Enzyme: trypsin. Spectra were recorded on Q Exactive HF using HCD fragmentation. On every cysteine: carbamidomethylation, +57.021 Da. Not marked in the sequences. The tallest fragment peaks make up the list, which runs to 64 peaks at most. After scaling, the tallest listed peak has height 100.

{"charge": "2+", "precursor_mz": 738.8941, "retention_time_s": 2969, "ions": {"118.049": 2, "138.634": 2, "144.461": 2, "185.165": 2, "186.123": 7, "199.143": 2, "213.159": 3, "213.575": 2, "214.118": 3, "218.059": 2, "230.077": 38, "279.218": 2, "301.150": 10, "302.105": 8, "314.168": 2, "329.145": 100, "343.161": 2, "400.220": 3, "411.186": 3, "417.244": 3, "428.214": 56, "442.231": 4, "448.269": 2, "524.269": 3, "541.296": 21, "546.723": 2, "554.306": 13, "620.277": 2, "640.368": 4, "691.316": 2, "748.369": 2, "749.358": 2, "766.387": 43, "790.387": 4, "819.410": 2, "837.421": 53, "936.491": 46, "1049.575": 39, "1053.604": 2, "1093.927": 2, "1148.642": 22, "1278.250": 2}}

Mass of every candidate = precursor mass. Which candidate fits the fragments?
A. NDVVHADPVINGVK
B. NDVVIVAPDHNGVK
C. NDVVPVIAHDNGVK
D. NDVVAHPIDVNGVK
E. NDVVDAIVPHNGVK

The answer is B.

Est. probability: 99%
Fragment matches: {"int VI-CO": 185.165, "int VV": 199.143, "int VI": 213.159, "b2": 230.077, "a3": 301.150, "int DVV": 314.168, "b3": 329.145, "y4-NH3": 400.220, "b4-NH3": 411.186, "y4": 417.244, "b4": 428.214, "b5-NH3": 524.269, "b5": 541.296, "y5": 554.306, "int PDHNGV": 620.277, "b6": 640.368, "y7-H2O": 748.369, "y7-NH3": 749.358, "y7": 766.387, "y8-H2O": 819.410, "y8": 837.421, "y9": 936.491, "y10": 1049.575, "y11": 1148.642}